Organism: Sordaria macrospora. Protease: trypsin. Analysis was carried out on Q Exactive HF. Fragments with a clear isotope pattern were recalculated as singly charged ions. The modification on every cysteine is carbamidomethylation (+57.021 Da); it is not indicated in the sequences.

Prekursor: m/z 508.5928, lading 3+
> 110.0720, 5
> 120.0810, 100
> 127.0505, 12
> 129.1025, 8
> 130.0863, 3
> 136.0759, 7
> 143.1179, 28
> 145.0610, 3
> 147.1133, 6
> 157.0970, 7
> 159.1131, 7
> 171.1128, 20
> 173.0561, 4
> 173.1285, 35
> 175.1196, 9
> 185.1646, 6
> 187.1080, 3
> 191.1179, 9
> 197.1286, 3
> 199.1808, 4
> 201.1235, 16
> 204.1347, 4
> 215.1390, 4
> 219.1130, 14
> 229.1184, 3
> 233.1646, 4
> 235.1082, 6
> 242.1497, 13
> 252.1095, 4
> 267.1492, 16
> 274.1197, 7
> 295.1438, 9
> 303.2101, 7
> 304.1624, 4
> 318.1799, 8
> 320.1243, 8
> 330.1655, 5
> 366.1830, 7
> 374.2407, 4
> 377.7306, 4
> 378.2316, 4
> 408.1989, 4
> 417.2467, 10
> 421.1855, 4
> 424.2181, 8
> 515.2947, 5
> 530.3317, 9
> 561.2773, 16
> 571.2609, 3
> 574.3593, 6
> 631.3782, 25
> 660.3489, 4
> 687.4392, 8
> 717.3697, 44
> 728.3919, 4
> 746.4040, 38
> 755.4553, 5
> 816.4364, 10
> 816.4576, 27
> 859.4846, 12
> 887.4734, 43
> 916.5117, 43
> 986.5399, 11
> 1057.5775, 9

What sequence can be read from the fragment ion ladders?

Precursor m/z = 508.5928, charge = 3+, neutral mass = 1522.757 Da.

y series (read from the C-terminus; start 19.018, water plus a proton):
y1 147.1133: +128.0955 = K
y3 424.2181: +277.1048 = a mass that would fit N + Y
y4 561.2773: +137.0592 = H
y5 660.3489: +99.0716 = V
y6 717.3697: +57.0208 = G
y7 816.4364: +99.0667 = V
y8 887.4734: +71.0370 = A
y9 986.5399: +99.0665 = V
y10 1057.5775: +71.0376 = A
MH+ - last y ion: 466.19 = unidentified residues

b series read N-terminus first; origin at a proton (1.007):
b2 173.0561: +172.0488 = a mass that would fit D + G
b3 320.1243: +147.0682 = F

Given the precursor mass, the b ion at 320.1243 and the y ion at 1057.5775 break bonds that are 147.07 apart: F

Together the steps give <gap 172.0488>FFAVAVGVH<gap 277.1048>K, with each open stretch written as its mass.

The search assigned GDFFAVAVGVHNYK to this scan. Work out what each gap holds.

- GD: calculated 172.048, observed 172.0488
- NY: calculated 277.106, observed 277.1048
The whole peptide comes to 1522.757 Da, against 1522.757 measured.

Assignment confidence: 0.99
Ions assigned: 110.0720 [immonium H]; 120.0810 [immonium F]; 129.1025 [y1-18]; 130.0863 [y1-17]; 136.0759 [immonium Y]; 145.0610 [a2]; 147.1133 [y1]; 173.0561 [b2]; 242.1497 [internal AVA]; 318.1799 [internal FAV]; 320.1243 [b3]; 366.1830 [internal FFA]; 408.1989 [internal GVHN]; 424.2181 [y3]; 561.2773 [y4]; 660.3489 [y5]; 717.3697 [y6]; 816.4364 [y7]; 887.4734 [y8]; 986.5399 [y9]; 1057.5775 [y10]